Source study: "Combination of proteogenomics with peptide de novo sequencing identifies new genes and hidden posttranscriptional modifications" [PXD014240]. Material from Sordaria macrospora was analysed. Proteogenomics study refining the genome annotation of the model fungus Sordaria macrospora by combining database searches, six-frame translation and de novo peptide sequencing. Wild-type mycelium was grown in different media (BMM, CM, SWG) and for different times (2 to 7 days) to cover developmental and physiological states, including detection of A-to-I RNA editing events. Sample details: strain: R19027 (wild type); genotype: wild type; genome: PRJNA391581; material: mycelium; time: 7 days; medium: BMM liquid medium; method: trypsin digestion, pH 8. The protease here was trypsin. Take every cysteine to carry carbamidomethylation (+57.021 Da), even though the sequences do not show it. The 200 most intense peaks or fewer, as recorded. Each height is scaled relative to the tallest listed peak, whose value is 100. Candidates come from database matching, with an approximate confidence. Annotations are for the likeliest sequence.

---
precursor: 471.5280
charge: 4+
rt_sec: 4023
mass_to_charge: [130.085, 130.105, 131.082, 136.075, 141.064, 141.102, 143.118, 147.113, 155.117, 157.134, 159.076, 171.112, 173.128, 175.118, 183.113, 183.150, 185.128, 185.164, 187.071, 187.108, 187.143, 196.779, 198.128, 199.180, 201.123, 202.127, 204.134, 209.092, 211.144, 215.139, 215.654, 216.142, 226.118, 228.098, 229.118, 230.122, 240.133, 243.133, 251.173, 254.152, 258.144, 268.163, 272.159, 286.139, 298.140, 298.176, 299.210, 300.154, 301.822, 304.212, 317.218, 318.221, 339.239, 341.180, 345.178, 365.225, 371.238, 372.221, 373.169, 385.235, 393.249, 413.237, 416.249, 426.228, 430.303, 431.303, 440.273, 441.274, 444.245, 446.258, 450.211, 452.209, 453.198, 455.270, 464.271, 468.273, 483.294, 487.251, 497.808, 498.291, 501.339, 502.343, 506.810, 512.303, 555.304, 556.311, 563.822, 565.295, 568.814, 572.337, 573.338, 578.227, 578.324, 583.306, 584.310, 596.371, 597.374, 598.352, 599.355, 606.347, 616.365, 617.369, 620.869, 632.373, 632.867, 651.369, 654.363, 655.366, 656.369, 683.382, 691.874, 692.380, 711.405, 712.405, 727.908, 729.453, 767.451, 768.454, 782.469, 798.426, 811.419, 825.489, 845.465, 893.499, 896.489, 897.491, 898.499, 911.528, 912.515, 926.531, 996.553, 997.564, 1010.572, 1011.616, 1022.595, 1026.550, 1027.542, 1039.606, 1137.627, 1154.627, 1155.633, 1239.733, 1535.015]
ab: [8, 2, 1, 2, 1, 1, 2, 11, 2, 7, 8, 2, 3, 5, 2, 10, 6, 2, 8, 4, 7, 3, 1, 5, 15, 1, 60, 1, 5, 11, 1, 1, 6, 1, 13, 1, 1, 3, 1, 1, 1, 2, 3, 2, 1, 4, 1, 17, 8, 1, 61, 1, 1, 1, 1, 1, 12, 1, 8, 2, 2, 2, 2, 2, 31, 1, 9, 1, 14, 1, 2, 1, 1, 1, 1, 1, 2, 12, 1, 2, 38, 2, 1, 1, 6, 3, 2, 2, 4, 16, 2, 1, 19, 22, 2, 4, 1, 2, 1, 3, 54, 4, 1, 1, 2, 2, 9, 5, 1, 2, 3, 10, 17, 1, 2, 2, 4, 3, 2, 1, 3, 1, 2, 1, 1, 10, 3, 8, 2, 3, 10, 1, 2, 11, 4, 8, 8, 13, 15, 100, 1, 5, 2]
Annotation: {"147.113": "y1", "204.134": "y2", "317.218": "y3", "430.303": "y4", "215.654": "y4++", "501.339": "y5", "251.173": "y5++", "616.365": "y6", "729.453": "y7", "365.225": "y7++", "345.178": "b3", "444.245": "b4", "572.337": "b5", "782.469": "b7", "926.531": "b9", "1039.606": "b10", "1154.627": "b11", "691.874": "b13++", "130.085": "y1-NH3", "187.108": "y2-NH3", "299.210": "y3-H2O", "598.352": "y6-H2O", "226.118": "b2-H2O", "1022.595": "b10-NH3", "1137.627": "b11-NH3", "568.814": "b11-H2O++", "416.249": "a4", "1011.616": "a10", "143.118": "int(GL-CO)", "157.134": "int(AL-CO)", "159.076": "int(DA-CO)", "171.112": "int(GL)", "173.128": "int(TV-CO)", "183.113": "int(TV-H2O)", "183.150": "int(PL-CO)", "185.128": "int(AL)", "187.071": "int(DA)", "201.123": "int(TV)", "211.144": "int(PL)", "229.118": "int(LD)", "240.133": "int(LSG-H2O)", "258.144": "int(LSG)", "286.139": "int(GLD)", "298.176": "int(PLS)", "300.154": "int(IDA)", "339.239": "int(KPL)", "373.169": "int(SGLD)", "413.237": "int(IDAL)", "583.306": "int(PLSGLD)", "202.127": "int(TV) M+1", "230.122": "int(LD) M+1", "318.221": "y3 M+1", "431.303": "y4 M+1", "502.343": "y5 M+1", "573.338": "b5 M+1", "584.310": "int(PLSGLD) M+1", "599.355": "y6-H2O M+1", "617.369": "y6 M+1", "1155.633": "b11 M+1"}
Match: KDTVKPLSGLDIDALLGK (near certain)
PTMs: none
Formula: C84H147N21O27
Calculated monoisotopic mass: 1882.0775 Da
Backbone bonds with an ion: 13 of 17
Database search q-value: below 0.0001
Protein match: ATP-dependent DNA helicase II subunit 2 (SMACR_00164, A0A8S8ZHS4)
Protein positions: 572-589
Another precursor seems to contribute: LETGSLATIVEIVDHKR, 4+, precursor 471.02. Ions: y1 175.118, b2 243.133, y3 440.273, y5 654.363, y6 767.451, y7 896.489